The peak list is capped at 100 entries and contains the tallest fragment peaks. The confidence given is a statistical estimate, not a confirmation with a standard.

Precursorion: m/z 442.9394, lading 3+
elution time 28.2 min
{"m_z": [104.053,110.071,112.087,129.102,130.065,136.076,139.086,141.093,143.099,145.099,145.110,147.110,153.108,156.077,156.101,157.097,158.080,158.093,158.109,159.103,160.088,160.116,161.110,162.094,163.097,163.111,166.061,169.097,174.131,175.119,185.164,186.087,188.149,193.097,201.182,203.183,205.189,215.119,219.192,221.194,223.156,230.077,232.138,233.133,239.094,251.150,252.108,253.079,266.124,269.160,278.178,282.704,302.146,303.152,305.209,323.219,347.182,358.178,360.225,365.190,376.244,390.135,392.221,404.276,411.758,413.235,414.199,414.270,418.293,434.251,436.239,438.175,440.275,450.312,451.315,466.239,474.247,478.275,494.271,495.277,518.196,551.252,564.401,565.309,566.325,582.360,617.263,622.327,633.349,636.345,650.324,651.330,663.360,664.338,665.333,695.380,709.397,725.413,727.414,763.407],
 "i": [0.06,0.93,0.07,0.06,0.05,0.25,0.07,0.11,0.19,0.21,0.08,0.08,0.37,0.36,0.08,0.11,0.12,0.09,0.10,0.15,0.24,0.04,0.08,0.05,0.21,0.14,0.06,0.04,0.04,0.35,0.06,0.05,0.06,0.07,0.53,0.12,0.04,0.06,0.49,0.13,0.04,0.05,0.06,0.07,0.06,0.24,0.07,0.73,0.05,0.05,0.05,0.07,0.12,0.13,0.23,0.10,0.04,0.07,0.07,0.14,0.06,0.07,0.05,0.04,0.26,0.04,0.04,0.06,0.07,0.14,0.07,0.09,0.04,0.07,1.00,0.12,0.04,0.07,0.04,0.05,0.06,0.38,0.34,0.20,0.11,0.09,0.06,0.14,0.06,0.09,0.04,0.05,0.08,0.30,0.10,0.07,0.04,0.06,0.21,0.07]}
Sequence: IHNADIVLK(itraq8)
Chance of being right: 99%
Error: -0.8 ppm
Explained intensity: 29%
Cleavages seen: 6 of 8
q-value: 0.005
Protein match: Developmentally-regulated GTP-binding protein 1 (C7M84_017562, A0A423SK15)
Location: 212-220
Taxon: Penaeus vannamei
Interpreted peaks: 110.071 H immonium, 223.156 a2, 251.150 b2, 282.704 y2²⁺, 305.209 intact tag, 347.182 b3-H2O, 365.190 b3, 414.199 int NADI, 438.175 int HNAD, 451.315 y1, 551.252 b5, 564.401 y2, 636.345 a6, 664.338 b6, 763.407 b7

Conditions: This one is from Penaeus vannamei. Sample details: material: hepatopancreas; treatment: white spot syndrome virus infection; time: 12 h post infection. Digestion: trypsin. Acquired on Q Exactive HF.